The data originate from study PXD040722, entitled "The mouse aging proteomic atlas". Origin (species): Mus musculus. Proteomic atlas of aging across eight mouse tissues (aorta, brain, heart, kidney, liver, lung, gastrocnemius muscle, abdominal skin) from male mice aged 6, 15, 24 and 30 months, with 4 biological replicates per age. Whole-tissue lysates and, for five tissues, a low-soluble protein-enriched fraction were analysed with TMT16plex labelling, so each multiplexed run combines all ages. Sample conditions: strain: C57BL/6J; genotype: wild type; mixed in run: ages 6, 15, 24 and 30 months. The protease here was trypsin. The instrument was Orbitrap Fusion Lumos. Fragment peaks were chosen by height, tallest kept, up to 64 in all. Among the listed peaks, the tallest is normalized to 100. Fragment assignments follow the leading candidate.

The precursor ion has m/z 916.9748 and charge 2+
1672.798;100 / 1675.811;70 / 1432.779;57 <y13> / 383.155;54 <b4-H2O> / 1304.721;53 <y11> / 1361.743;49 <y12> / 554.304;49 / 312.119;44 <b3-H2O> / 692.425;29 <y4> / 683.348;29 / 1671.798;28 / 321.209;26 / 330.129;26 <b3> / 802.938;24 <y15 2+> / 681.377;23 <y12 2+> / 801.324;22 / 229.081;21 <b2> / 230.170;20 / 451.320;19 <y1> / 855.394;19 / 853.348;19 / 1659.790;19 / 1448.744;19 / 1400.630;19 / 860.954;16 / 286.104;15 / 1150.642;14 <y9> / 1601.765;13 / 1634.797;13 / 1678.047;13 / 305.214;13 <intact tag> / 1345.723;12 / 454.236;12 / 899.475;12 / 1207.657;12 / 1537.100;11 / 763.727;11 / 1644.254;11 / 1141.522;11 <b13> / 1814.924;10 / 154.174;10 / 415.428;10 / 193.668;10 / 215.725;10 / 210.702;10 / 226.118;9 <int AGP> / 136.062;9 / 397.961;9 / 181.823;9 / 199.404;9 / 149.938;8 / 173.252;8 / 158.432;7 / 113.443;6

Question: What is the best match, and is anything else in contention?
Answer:
- (ac)-ADTAAGPGGSGTRPGSK(tmtpro), 0.99